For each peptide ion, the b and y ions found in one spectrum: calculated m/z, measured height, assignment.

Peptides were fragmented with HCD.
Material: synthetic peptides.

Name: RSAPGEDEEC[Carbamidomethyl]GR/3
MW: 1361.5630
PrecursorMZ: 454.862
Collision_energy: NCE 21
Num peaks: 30
175.12 2 y1
196.59 4 y3^2
206.62 3 b4^2
232.14 23 y2
235.13 6 b5^2
244.14 6 b2
261.11 7 y4^2
299.65 20 b6^2
315.18 93 b3
325.63 7 y5^2
357.16 10 b7^2
383.15 28 y6^2
392.17 71 y3
412.23 3 b4
421.69 13 b8^2
447.67 3 y7^2
469.25 59 b5
486.21 6 b9^2
521.21 100 y4
524.70 9 y9^2
560.22 1 y10^2
566.22 2 b10^2
598.29 91 b6
650.26 39 y5
713.32 48 b7
765.28 47 y6
842.36 19 b8
894.33 2 y7
951.35 4 y8
971.41 4 b9

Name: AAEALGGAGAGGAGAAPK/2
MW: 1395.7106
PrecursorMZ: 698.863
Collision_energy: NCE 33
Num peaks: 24
143.08 30 b2
147.11 4 y1
244.17 29 y2
272.12 59 b3
315.20 13 y3
343.16 56 b4
386.24 3 y4
443.26 12 y5
456.25 8 b5
514.30 4 y6
527.79 2 y14^2
563.30 1 y15^2
570.29 7 b7
571.32 7 y7
628.34 24 y8
699.38 31 y9
756.40 43 y10
827.44 12 y11
883.43 2 b12
884.46 29 y12
941.48 100 y13
1054.56 22 y14
1125.60 6 y15
1254.64 2 y16

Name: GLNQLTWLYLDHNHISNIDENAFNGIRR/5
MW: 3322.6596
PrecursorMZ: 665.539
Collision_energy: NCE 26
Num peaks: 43
171.11 97 b2
175.12 9 y1
251.17 19 y4^2
285.16 31 b3
308.19 1 y5^2
381.72 2 y6^2
397.87 1 y10^3
413.21 22 b4
417.24 4 y7^2
435.56 1 y11^3
474.26 13 y8^2
501.33 4 y4
526.30 13 b5
538.78 28 y9^2
540.28 5 y14^3
585.97 2 y15^3
596.30 35 y10^2
606.98 1 b15^3
623.98 3 y16^3
627.35 5 b6
652.84 8 y11^2
669.67 23 y17^3
708.01 32 y18^3
709.86 16 y12^2
745.71 44 y19^3
753.38 52 y13^2
784.90 25 b13^2
800.06 100 y20^3
809.92 9 y14^2
813.43 3 b7
837.75 69 y21^3
853.43 3 b14^2
878.45 5 y15^2
899.78 42 y22^3
926.51 3 b8
933.46 51 y23^3
935.47 5 y16^2
971.16 30 y24^3
1004.00 5 y17^2
1061.51 4 y18^2
1118.05 2 y19^2
1199.59 4 y20^2
1256.13 1 y21^2